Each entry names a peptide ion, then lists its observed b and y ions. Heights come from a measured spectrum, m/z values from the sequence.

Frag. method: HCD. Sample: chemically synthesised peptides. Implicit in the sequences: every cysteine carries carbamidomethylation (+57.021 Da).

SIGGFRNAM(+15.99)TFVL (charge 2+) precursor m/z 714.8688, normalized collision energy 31
132.102[0.15] <y1>
201.123[0.82] <b2>
231.170[0.87] <y2>
258.145[0.13] <b3>
315.166[0.06] <b4>
378.239[0.03] <y3>
402.212[0.04] <b8++>
462.235[0.06] <b5>
475.729[0.41] <b9++>
479.286[0.01] <y4>
526.253[0.81] <b10++>
586.300[0.38] <y10++>
599.787[0.22] <b11++>
618.336[0.07] <b6>
626.322[0.07] <y5>
649.322[0.07] <b12++>
732.379[0.07] <b7>
803.416[0.21] <b8>
950.451[0.53] <b9>
967.503[0.04] <y8>
1051.499[0.85] <b10>
1171.593[0.15] <y10>
1198.567[1.00] <b11>
1228.614[0.26] <y11>
1297.636[0.07] <b12>

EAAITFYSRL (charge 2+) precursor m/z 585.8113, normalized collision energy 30
132.102[0.03] <y1>
201.087[0.17] <b2>
272.124[0.32] <b3>
288.203[0.02] <y2>
375.235[0.09] <y3>
385.208[0.03] <b4>
393.711[0.02] <y6++>
486.256[0.02] <b5>
538.298[0.24] <y4>
685.367[0.36] <y5>
786.414[1.00] <y6>
796.388[0.01] <b7>
899.499[0.19] <y7>
970.536[0.14] <y8>
1041.573[0.01] <y9>

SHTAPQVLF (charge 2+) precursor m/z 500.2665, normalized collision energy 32
166.086[0.62] <y1>
225.098[0.10] <b2>
279.170[0.20] <y2>
311.651[0.19] <b6++>
326.146[0.07] <b3>
361.185[0.06] <b7++>
397.183[0.40] <b4>
622.294[1.00] <b6>
721.363[0.66] <b7>

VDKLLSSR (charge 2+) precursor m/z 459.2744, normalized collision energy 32
175.119[0.56] <y1>
215.103[0.07] <b2>
262.151[0.04] <y2>
343.198[0.06] <b3>
349.183[0.31] <y3>
352.227[0.30] <y6++>
372.219[0.11] <b7++>
409.740[0.22] <y7++>
456.282[0.19] <b4>
462.267[0.98] <y4>
569.366[0.02] <b5>
575.351[1.00] <y5>
818.473[0.22] <y7>

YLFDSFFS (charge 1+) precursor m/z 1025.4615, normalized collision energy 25
253.118[0.32] <y2>
277.155[0.76] <b2>
400.187[0.07] <y3>
424.223[0.40] <b3>
487.219[0.08] <y4>
539.250[0.77] <b4>
602.246[0.21] <y5>
626.282[0.77] <b5>
749.314[0.60] <y6>
773.350[1.00] <b6>
920.419[0.39] <b7>

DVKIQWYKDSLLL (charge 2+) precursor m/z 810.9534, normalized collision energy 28
245.186[0.66] <y2>
343.198[0.23] <b3>
456.282[0.73] <b4>
584.340[0.56] <b5>
632.322[0.34] <b10++>
688.864[1.00] <b11++>
703.906[0.72] <y11++>
745.406[0.93] <b12++>
753.440[0.61] <y12++>
770.420[0.53] <b6>
851.487[0.30] <y7>
933.483[0.48] <b7>
1037.567[0.48] <y8>
1165.625[0.63] <y9>
1278.709[0.33] <y10>
1376.721[0.36] <b11>

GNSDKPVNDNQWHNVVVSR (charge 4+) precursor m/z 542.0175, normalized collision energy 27
172.072[0.28] <b2>
175.119[0.05] <y1>
259.104[0.03] <b3>
262.151[0.06] <y2>
361.219[0.30] <y3>
405.733[0.08] <y7++>
413.551[0.01] <y10+++>
460.288[0.18] <y4>
489.908[0.02] <y12+++>
498.772[0.24] <y8++>
521.233[0.02] <b10++>
555.281[0.08] <y14+++>
559.356[0.06] <y5>
562.802[0.08] <y9++>
597.980[0.16] <y15+++>
599.278[0.01] <b6>
619.823[0.24] <y10++>
636.322[0.16] <y16+++>
664.317[0.02] <b18+++>
665.333[1.00] <y17+++>
673.399[0.10] <y6>
677.337[0.30] <y11++>
698.347[0.06] <b7>
734.358[0.25] <y12++>
783.892[0.03] <y13++>
803.853[0.02] <b14++>
810.458[0.07] <y7>
832.419[0.37] <y14++>
853.388[0.03] <b15++>
996.537[0.02] <y8>

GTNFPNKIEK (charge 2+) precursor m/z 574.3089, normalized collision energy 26
147.113[0.19] <y1>
159.076[0.07] <b2>
273.119[0.26] <b3>
276.155[0.12] <y2>
364.719[0.01] <y6++>
389.239[0.06] <y3>
420.188[0.13] <b4>
438.253[0.05] <y7++>
495.274[0.32] <y8++>
501.256[0.01] <b9++>
517.334[0.02] <y4>
545.798[0.10] <y9++>
631.377[0.04] <y5>
728.430[1.00] <y6>
759.378[0.03] <b7>
872.462[0.13] <b8>
875.499[0.20] <y7>
989.541[0.13] <y8>
1001.505[0.20] <b9>

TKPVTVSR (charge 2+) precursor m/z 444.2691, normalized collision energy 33
175.119[0.12] <y1>
230.150[0.10] <b2>
262.151[0.02] <y2>
329.698[0.14] <y6++>
361.219[0.02] <y3>
393.745[0.02] <y7++>
462.267[0.19] <y4>
561.336[0.09] <y5>
658.388[1.00] <y6>

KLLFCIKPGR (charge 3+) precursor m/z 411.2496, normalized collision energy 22
165.100[0.02] <y3++>
175.119[0.02] <y1>
229.148[0.02] <y4++>
242.186[0.04] <b2>
329.193[0.34] <y3>
355.270[0.02] <b3>
365.705[0.08] <y6++>
439.239[0.24] <y7++>
457.288[0.09] <y4>
495.781[0.81] <y8++>
502.339[0.02] <b4>
552.323[1.00] <y9++>
570.372[0.05] <y5>
662.369[0.03] <b5>
730.403[0.04] <y6>
775.453[0.05] <b6>
877.471[0.03] <y7>